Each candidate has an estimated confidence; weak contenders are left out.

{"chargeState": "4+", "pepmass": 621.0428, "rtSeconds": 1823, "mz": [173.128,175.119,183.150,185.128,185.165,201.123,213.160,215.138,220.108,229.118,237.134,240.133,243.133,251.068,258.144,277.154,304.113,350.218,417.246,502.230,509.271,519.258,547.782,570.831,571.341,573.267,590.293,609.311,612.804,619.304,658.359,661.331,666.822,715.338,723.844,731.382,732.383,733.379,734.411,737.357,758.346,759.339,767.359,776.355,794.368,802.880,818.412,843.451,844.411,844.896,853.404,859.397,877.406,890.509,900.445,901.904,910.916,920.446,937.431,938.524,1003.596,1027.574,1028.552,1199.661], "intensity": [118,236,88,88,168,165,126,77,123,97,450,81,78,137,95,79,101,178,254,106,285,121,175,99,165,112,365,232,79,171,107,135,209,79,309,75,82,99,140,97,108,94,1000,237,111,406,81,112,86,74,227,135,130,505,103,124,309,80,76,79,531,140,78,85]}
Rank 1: KEFNAADTASNDAEREISDLER
Estimated confidence: 0.99
Precursor error: +0.2 ppm
Explained intensity: 59%
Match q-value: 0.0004
Neutral mass: 2480.142 Da
What each peak is: y1 (175.119), y3 (417.246), y5 (619.304), y6 (732.383), y8 2+ (509.271), y10 2+ (609.311), y11 2+ (666.822), y12 2+ (723.844), y13 2+ (767.359), y14 2+ (802.880), y15 2+ (853.404), y16 2+ (910.916), b2 (258.144), b4 (519.258), b5 (590.293), b6 (661.331), b7 (776.355), b8 (877.406), y7-NH3 (844.411), y12-NH3 2+ (715.338), y14-NH3 2+ (794.368), y15-NH3 2+ (844.896), y16-H2O 2+ (901.904), y17-H2O 2+ (937.431), b2-H2O (240.133), b4-NH3 (502.230), b5-NH3 (573.267), b7-H2O (758.346), b8-H2O (859.397), int IS-CO (173.128), int IS (201.123), int EI-CO (215.138), int DL (229.118), int EI (243.133)

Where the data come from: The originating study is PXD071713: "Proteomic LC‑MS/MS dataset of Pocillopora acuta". Biological source: Pocillopora acuta. Sample details: material: whole larvae (pool of 10); time: planula larva. The sample was digested using trypsin. Data were collected with HCD fragmentation on Q Exactive HF.